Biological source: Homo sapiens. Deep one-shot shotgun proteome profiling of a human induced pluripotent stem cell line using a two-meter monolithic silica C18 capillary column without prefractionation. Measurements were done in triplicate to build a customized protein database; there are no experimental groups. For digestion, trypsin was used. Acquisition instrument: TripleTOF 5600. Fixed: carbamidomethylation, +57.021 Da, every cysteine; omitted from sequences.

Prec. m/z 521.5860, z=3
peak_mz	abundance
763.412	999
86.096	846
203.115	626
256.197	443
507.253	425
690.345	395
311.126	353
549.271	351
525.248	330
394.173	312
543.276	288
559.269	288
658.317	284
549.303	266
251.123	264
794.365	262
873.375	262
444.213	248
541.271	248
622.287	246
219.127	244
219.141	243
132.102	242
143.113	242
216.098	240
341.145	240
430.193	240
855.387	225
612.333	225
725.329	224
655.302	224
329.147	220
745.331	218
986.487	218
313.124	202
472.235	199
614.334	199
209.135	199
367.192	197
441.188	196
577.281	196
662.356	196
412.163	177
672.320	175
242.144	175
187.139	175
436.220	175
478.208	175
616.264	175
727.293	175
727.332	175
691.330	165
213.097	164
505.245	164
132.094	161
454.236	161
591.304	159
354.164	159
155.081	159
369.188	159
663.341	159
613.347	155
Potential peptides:
1) EAQTLDSQIQETSI (firm, 99%)
PTMs: none
Molecular formula: C64H107N17O28
Calculated monoisotopic mass: 1561.7471 Da
Mass error: -7.0 ppm
Bonds covered: 7 of 13
Source protein: Microtubule-associated protein 4 (MAP4, P27816)
Position in protein: 1139-1152
Annotated peaks: 86.10 imm L/I, 543.28 b5, 559.27 y5-H2O, 658.32 b6, 444.21 internal LDSQ, 132.10 y1, 430.19 b4, 855.39 b8-H2O, 329.15 b3, 745.33 b7, 986.49 b9, 577.28 y5, 727.33 b7-H2O